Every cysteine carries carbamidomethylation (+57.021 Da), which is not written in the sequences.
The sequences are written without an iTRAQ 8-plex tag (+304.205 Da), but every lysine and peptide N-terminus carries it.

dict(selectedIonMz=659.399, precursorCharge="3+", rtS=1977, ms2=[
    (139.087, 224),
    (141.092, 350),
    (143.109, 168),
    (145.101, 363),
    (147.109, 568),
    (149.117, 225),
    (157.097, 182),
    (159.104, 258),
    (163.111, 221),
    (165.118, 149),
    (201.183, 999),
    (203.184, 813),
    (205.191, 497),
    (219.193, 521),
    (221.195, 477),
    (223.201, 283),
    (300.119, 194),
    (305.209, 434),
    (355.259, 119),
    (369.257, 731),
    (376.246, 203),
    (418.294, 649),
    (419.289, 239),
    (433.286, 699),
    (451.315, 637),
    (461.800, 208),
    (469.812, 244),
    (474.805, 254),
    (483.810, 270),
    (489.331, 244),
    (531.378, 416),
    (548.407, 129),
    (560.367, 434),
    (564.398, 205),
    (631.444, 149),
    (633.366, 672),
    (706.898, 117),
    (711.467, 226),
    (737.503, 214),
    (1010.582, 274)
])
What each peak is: y1 451.315, y2 564.398, y3 711.467, y6 1010.582, b1 737.503, b1 2+ 369.257, b2 2+ 433.286, b3 2+ 483.810, b6 2+ 633.366, b7 2+ 706.898, b3-H2O 2+ 474.805, int(PSD) 300.119, cleaved tag 305.209
Best match: KQTPSDFLK (confident, 99%)
Mods: only the fixed ones; Molecular formula: C69[13C]21H150N21[15N]3O24; Calculated monoisotopic mass: 1975.1870 Da; Explained intensity: 35%; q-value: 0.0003

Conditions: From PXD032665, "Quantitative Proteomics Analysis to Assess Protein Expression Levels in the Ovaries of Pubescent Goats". Sample: Capra hircus. Sample conditions: strain: Anhui white goat; material: ovary; itraq mix: prepubertal and pubertal ovaries. Peptides were generated by digestion with trypsin. Acquisition instrument: Q Exactive HF.